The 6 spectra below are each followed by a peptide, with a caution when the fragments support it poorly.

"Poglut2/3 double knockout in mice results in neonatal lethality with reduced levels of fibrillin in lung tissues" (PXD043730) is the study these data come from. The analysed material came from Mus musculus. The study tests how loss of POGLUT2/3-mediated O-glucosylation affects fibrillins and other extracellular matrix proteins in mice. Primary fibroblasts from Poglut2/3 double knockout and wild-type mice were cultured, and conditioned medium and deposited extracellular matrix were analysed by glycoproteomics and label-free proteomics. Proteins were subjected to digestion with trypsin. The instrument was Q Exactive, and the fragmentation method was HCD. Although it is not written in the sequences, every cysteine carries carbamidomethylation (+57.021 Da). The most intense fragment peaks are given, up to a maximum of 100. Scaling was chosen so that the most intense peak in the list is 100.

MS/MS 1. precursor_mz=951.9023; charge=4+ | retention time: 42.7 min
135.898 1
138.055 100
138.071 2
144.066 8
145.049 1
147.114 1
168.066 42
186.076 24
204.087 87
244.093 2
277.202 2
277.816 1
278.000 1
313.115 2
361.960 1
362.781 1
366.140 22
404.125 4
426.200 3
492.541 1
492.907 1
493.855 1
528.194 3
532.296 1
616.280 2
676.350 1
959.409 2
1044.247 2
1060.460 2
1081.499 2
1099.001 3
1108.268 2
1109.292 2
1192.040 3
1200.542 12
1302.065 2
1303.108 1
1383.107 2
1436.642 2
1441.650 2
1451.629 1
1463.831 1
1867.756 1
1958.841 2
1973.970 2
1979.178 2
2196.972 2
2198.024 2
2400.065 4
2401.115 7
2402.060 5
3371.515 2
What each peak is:
- 147.114: y1 +K
- 532.296: y4 +TFH
- 244.093: b2 +DQ
- 404.125: b3 +C
- 616.280: b5 +IV
- 959.409: b8 +DDI
- 1060.460: b9 +T
- 1436.642: b12 +YNV
- 138.055: ox HexNAc fragment
- 144.066: ox HexNAc fragment
- 168.066: ox HexNAc-2H2O
- 186.076: ox HexNAc-H2O
- 204.087: ox HexNAc
- 366.140: ox HexHexNAc
- 528.194: ox Hex2HexNAc
- 1099.001: Y0 2+
- 1200.542: Y1 2+
- 1302.065: Y2 2+
- 1383.107: Y3 2+
- 2196.972: Y0
- 2400.065: Y1
Possible sequences:
1) DQCIVDDITYNVNDTFHK, glycosylated (about 1607 Da of glycan, composition uncertain), taking the precursor as the M+1 isotope peak - 90%

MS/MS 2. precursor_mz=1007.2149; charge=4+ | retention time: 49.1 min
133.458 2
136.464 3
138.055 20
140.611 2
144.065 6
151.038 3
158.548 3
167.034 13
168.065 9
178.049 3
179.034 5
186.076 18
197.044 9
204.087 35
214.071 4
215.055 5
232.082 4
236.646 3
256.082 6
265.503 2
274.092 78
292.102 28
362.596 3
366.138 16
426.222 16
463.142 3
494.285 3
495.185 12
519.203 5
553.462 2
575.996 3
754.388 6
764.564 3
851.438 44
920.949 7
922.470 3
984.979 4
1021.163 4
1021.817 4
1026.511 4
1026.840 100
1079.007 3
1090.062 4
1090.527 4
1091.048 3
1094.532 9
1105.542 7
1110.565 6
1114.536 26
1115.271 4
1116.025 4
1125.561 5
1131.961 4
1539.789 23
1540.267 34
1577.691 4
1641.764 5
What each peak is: no assignments
Possible sequences: unassigned

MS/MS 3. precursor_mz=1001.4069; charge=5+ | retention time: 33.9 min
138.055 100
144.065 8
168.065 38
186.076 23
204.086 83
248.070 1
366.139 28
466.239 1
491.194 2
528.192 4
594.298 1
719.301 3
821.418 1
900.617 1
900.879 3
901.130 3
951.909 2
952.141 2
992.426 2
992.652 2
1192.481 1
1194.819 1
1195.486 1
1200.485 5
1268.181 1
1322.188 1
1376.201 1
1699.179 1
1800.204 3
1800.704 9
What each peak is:
- 466.239: y4
- 594.298: y5 +Q
- 821.418: y7 +NI
- 248.070: b2 +SC
- 491.194: b4 +KD
- 719.301: b6 +LD
- 138.055: ox HexNAc fragment
- 144.065: ox HexNAc fragment
- 168.065: ox HexNAc-2H2O
- 186.076: ox HexNAc-H2O
- 204.086: ox HexNAc
- 366.139: ox HexHexNAc
- 528.192: ox Hex2HexNAc
- 900.617: Y1 4+
- 1268.181: Y2 3+
Possible sequences:
1) SCKDLDECALGTHNCSEAETCHNIQGSFR with an N-glycan of about 1607 Da, composition not settled - 90%

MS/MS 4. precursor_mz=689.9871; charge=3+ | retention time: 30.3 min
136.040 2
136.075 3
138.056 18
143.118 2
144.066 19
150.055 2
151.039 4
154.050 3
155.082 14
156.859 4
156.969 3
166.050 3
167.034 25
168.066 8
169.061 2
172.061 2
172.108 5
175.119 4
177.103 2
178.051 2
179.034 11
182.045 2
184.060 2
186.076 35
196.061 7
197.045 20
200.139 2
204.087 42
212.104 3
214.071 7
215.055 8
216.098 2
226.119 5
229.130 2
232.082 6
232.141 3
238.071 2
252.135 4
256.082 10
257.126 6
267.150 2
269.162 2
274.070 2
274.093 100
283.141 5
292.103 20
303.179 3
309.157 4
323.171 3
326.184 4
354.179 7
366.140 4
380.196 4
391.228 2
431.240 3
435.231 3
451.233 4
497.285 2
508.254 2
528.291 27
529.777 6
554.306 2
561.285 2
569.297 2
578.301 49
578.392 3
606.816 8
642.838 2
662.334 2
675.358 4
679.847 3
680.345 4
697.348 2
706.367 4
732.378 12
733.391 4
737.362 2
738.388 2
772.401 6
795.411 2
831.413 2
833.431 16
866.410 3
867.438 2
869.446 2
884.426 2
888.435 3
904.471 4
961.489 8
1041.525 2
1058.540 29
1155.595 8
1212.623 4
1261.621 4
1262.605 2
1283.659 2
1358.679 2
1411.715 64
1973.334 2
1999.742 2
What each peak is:
- 175.119: y1 +R
- 232.141: y2 +G
- 303.179: y3 +A
- 431.240: y5 +GA
- 528.291: y6 +P
- 675.358: y7 +F
- 732.378: y8 +G
- 833.431: y9 +T
- 904.471: y10 +A
- 961.489: y11 +G
- 1058.540: y12 +P
- 529.777: y12 2+
- 1155.595: y13 +P
- 578.301: y13 2+
- 1212.623: y14 +G
- 606.816: y14 2+
- 1283.659: y15 +A
- 257.126: b4
- 354.179: b5 +P
- 451.233: b6 +P
- 508.254: b7 +G
- 680.345: b9 +AT
- 737.362: b10 +G
- 884.426: b11 +F
- 1041.525: y12-NH3
- 569.297: y13-H2O 2+
- 561.285: b8-H2O
- 662.334: b9-H2O
- 866.410: b11-H2O
- 172.108: a3
- 229.130: a4
- 326.184: a5
- 138.056: ox HexNAc fragment
- 144.066: ox HexNAc fragment
- 168.066: ox HexNAc-2H2O
- 186.076: ox HexNAc-H2O
- 204.087: ox HexNAc
- 274.093: ox NeuAc-H2O
- 292.103: ox NeuAc
- 366.140: ox HexHexNAc
- 706.367: Y0 2+
- 1411.715: Y0
- 155.082: internal GP
- 226.119: internal AGP
- 252.135: internal GPP
- 309.157: internal GPPG
- 323.171: internal AGPP
Possible sequences:
1) GAAGPPGAT[+656.2276]GFPGAAGR - 90%
PTMs: O-linked sugar of composition HexNAc1Hex1NeuAc1 on T9
Bonds covered: 14 of 16
Protein match: Collagen alpha-1(I) chain (Col1a1, P11087)
Location: 855-871
Stretches of unproven order: G1-A2, G13-A14

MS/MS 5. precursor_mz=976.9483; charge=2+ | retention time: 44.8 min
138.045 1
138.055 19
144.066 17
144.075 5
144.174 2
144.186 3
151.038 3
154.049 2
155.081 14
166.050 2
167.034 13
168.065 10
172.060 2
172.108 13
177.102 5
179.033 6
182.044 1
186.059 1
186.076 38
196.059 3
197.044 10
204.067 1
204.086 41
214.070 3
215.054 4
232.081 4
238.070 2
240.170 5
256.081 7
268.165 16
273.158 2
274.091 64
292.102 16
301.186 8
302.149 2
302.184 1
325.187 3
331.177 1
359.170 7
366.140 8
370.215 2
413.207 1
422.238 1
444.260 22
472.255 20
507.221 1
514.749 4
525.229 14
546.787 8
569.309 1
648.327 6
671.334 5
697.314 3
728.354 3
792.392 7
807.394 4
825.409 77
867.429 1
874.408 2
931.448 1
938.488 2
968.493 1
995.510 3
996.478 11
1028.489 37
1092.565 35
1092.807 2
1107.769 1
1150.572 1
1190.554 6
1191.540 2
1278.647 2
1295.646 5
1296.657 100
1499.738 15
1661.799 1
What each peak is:
- 301.186: y3 +PGK
- 671.334: y7
- 728.354: y8 +G
- 825.409: y9 +P
- 413.207: y9 2+
- 938.488: y10 +L
- 995.510: y11 +G
- 1092.565: y12 +P
- 546.787: y12 2+
- 302.149: b3 +GFP
- 359.170: b4 +G
- 472.255: b5 +L
- 569.309: b6 +P
- 867.429: b10
- 996.478: b11 +E
- 807.394: y9-H2O
- 177.102: a2
- 331.177: a4
- 444.260: a5
- 138.055: ox HexNAc fragment
- 144.066: ox HexNAc fragment
- 168.065: ox HexNAc-2H2O
- 186.076: ox HexNAc-H2O
- 204.086: ox HexNAc
- 274.091: ox NeuAc-H2O
- 292.102: ox NeuAc
- 366.140: ox HexHexNAc
- 1296.657: Y0
- 1499.738: Y1
- 155.081: internal PG
- 268.165: internal PGL
- 325.187: internal GLPG
- 422.238: internal PGLPG
- 525.229: internal PGPSGE
Possible sequences:
1) GFPGLPGPS[+656.2276]GEPGK - 90%
PTMs: O-linked sugar of composition HexNAc1Hex1NeuAc1 on S9
Bonds covered: 8 of 13
Stretches of unproven order: G1-F2, P8-G10, P12-K14

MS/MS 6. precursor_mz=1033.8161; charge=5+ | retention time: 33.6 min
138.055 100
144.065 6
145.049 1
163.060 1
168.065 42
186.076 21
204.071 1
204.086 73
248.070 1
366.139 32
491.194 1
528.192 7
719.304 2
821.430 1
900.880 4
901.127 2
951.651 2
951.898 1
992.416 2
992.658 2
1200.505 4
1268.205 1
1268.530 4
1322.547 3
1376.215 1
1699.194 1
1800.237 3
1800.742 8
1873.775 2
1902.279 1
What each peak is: no assignments
Possible sequences: no confident match